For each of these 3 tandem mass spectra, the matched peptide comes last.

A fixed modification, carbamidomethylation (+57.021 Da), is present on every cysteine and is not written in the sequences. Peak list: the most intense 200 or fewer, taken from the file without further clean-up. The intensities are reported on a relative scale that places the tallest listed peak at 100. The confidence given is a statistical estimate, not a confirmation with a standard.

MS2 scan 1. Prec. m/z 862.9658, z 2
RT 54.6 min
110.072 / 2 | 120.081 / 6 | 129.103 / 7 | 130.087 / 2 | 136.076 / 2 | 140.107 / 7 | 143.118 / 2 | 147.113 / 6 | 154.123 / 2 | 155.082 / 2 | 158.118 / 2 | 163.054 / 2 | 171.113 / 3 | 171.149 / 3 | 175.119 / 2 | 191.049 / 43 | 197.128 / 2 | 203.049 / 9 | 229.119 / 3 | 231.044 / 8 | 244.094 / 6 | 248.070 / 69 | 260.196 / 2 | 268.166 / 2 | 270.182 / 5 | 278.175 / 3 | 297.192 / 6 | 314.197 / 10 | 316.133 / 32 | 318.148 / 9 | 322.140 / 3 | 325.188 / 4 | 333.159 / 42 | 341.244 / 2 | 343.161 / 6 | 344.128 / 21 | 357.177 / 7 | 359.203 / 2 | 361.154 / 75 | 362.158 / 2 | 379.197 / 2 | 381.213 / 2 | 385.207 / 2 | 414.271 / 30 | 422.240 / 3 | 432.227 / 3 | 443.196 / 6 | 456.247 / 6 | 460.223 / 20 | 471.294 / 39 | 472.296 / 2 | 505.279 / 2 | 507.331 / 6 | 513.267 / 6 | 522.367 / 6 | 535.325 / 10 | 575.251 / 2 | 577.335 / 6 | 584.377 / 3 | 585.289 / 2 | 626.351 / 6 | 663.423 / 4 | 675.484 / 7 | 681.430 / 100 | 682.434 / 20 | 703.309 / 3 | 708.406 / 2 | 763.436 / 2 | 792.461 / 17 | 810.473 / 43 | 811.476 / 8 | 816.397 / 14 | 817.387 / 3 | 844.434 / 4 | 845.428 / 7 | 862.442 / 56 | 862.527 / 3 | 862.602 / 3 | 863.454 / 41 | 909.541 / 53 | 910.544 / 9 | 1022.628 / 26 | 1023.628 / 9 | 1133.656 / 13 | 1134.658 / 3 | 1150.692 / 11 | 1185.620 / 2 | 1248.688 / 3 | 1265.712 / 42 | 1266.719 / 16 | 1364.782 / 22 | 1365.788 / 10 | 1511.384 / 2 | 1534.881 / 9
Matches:
1. (carb)-M(ox)GLVDQLVEPLGPGIK | 90%
Interpreted peaks: y1-H2O at 129.10, y1-NH3 at 130.09, internal GL-CO at 143.12, y1 at 147.11, internal GP at 155.08, a1 at 163.05, internal GL at 171.11, b1 at 191.05, internal VE at 229.12, internal DQ at 244.09, b2 at 248.07, y2 at 260.20, internal PLG at 268.17, internal GLV at 270.18, internal LGPG at 325.19, a3 at 333.16, internal VDQ at 343.16, internal DQL at 357.18, b3 at 361.15, b3 13C at 362.16, internal GLVD at 385.21, y4 at 414.27, internal PLGPG at 422.24, a4 at 432.23, internal LVDQ at 456.25, b4 at 460.22, y5 at 471.29, y5 13C at 472.30, internal PLGPGI at 535.33, b5 at 575.25, y6 at 584.38, y7 at 681.43, y7 13C at 682.43, b6 at 703.31, y8-H2O at 792.46, y8 at 810.47, y8 13C at 811.48, b7 at 816.40, y9 at 909.54, y9 13C at 910.54, y10 at 1022.63, y10 13C at 1023.63, y11-NH3 at 1133.66, y11-NH3 13C at 1134.66, y11 at 1150.69, y12-NH3 at 1248.69, y12 at 1265.71, y12 13C at 1266.72, y13 at 1364.78, y13 13C at 1365.79, y15 at 1534.88

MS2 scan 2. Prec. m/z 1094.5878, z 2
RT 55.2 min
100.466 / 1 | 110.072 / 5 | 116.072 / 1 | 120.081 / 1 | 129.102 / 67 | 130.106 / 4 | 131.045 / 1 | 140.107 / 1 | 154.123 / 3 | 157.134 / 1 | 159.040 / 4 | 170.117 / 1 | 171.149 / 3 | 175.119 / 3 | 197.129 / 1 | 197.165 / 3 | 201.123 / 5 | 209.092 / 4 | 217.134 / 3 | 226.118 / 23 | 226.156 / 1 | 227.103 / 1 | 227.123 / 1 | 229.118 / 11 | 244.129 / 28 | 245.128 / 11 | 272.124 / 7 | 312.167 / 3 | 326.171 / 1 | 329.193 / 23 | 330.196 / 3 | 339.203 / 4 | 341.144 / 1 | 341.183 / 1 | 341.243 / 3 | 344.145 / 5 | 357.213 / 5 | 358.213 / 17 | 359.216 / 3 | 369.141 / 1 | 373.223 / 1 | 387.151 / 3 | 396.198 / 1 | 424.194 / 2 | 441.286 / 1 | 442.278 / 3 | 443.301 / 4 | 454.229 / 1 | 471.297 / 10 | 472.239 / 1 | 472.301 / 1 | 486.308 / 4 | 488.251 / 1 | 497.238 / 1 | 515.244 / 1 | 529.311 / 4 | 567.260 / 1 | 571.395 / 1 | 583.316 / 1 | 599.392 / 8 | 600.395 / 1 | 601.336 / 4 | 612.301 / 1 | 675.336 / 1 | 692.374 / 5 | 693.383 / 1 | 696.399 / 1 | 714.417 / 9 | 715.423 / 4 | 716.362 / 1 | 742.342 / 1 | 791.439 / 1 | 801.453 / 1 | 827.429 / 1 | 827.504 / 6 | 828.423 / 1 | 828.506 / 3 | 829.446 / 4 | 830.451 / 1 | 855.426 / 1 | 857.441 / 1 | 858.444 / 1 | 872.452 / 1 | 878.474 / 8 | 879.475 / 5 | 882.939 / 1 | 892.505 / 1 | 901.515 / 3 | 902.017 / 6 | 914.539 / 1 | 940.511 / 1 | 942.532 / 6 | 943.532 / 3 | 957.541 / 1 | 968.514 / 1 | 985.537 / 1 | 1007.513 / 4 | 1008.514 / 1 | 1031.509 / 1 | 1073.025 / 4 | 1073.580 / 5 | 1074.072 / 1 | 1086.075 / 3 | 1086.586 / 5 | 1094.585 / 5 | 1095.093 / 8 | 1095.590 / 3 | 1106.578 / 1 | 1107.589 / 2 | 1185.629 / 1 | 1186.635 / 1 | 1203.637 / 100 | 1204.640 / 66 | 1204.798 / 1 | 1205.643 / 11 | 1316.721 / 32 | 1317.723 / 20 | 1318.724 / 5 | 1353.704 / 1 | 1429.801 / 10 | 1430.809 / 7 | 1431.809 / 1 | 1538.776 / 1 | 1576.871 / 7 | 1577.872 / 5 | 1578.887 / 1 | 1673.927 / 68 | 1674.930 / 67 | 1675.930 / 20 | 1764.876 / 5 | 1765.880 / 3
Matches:
1. (carb)-DLDKPFLLPVESVYSIPGR | 85%
Interpreted peaks: imm. F at 120.08, a1 at 131.05, b1 at 159.04, y1 at 175.12, internal PV at 197.13, internal SI at 201.12, internal PF-CO at 217.13, internal KP at 226.16, internal LD at 229.12, a2 at 244.13, internal PF at 245.13, b2 at 272.12, y3-NH3 at 312.17, internal PVE at 326.17, y3 at 329.19, y3 13C at 330.20, internal DKP at 341.18, internal LDK at 357.21, internal PFL at 358.21, internal PFL 13C at 359.22, b3-H2O at 369.14, internal KPF at 373.22, b3 at 387.15, y4 at 442.28, internal PFLL at 471.30, internal PFLL 13C at 472.30, internal KPFL at 486.31, internal DKPF at 488.25, b4-H2O at 497.24, b4 at 515.24, y5 at 529.31, b5 at 612.30, internal PVESVY at 675.34, y6 at 692.37, y6 13C at 693.38, b6-NH3 at 742.34, y7 at 791.44, b7-NH3 at 855.43, b7 at 872.45, y8 at 878.47, y8 13C at 879.48, y16-H2O++ at 892.51, y16++ at 901.52, y16++ 13C at 902.02, a8 at 957.54, b8-NH3 at 968.51, b8 at 985.54, y9 at 1007.51, y9 13C at 1008.51, prec-NH3++ at 1086.08, prec-NH3++ 13C at 1086.59, prec++ at 1094.59, prec++ 13C at 1095.09, prec++ 13C2 at 1095.59, y10 at 1106.58, y11-H2O at 1185.63, y11-H2O 13C at 1186.64, y11 at 1203.64, y11 13C at 1204.64, y11 13C2 at 1205.64, y12 at 1316.72, y12 13C at 1317.72, y12 13C2 at 1318.72, y13 at 1429.80, y13 13C at 1430.81, y13 13C2 at 1431.81, y14 at 1576.87, y14 13C at 1577.87, y14 13C2 at 1578.89, y15 at 1673.93, y15 13C at 1674.93, y15 13C2 at 1675.93

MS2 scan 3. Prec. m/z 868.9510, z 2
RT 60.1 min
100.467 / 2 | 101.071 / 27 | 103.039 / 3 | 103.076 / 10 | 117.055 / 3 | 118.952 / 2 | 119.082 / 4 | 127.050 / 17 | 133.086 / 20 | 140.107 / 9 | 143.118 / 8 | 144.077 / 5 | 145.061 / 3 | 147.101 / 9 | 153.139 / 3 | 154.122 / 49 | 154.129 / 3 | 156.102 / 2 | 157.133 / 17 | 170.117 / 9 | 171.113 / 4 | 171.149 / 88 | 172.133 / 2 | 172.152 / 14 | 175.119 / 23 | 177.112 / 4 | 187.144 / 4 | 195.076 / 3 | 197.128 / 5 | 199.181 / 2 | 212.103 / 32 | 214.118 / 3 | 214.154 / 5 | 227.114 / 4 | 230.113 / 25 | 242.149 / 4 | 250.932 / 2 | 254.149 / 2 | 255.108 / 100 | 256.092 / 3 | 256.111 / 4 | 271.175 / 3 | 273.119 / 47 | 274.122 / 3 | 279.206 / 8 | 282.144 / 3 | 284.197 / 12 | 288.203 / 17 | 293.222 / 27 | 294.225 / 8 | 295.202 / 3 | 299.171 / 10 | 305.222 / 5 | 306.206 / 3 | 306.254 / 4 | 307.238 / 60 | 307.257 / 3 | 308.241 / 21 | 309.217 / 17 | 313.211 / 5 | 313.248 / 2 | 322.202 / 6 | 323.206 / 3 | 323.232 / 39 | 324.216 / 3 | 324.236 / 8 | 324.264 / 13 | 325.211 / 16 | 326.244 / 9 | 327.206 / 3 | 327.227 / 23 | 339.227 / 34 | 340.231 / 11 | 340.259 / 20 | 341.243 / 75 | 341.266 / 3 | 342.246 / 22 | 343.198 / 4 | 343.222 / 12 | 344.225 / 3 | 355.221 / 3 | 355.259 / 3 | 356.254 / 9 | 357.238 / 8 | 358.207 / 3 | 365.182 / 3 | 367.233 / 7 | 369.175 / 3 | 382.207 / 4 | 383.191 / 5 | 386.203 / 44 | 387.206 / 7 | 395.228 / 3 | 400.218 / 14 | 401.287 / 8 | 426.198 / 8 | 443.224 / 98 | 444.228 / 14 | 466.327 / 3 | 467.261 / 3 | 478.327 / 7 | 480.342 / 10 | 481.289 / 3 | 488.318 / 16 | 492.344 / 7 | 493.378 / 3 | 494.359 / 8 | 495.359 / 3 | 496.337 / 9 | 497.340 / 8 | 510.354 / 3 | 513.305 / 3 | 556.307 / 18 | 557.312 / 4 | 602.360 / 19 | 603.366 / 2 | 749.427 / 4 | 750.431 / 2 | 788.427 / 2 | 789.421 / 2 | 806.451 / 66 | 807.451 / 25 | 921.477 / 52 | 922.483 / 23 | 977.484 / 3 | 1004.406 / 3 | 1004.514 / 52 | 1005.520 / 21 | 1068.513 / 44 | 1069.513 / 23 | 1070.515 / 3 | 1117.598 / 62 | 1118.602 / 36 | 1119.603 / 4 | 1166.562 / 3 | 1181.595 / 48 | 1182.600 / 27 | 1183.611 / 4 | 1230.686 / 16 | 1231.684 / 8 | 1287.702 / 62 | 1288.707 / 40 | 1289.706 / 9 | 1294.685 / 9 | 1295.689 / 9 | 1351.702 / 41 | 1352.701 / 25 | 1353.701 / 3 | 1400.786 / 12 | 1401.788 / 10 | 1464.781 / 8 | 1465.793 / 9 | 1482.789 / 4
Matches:
1. (carb)-TQLGLLM(ox)DGFNSLLR | 90%
Interpreted peaks: imm. Q at 101.07, b1 at 145.06, y1 at 175.12, b2-H2O at 255.11, b2-NH3 at 256.09, b2-H2O 13C at 256.11, y2-NH3 at 271.18, b2 at 273.12, b2 13C at 274.12, internal LGL at 284.20, y2 at 288.20, internal QLG at 299.17, a3 at 358.21, b3-NH3 at 369.18, b3 at 386.20, b3 13C at 387.21, y3 at 401.29, b4-NH3 at 426.20, b4 at 443.22, b4 13C at 444.23, y4 at 488.32, b5 at 556.31, b5 13C at 557.31, y5 at 602.36, y5 13C at 603.37, y6 at 749.43, y6 13C at 750.43, y7 at 806.45, y7 13C at 807.45, y8 at 921.48, y8 13C at 922.48, y9-CH4SO at 1004.51, y9-CH4SO 13C at 1005.52, y9 at 1068.51, y9 13C at 1069.51, y9 13C2 at 1070.52, y10-CH4SO at 1117.60, y10-CH4SO 13C at 1118.60, y10-CH4SO 13C2 at 1119.60, y10 at 1181.60, y10 13C at 1182.60, y10 13C2 at 1183.61, y11-CH4SO at 1230.69, y11-CH4SO 13C at 1231.68, y12-CH4SO at 1287.70, y12-CH4SO 13C at 1288.71, y12-CH4SO 13C2 at 1289.71, y11 at 1294.69, y11 13C at 1295.69, y12 at 1351.70, y12 13C at 1352.70, y12 13C2 at 1353.70, y13-CH4SO at 1400.79, y13-CH4SO 13C at 1401.79, y13 at 1464.78, y13 13C at 1465.79

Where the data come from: Sample: Mus musculus. Digestion protease: trypsin. Fragmentation: HCD.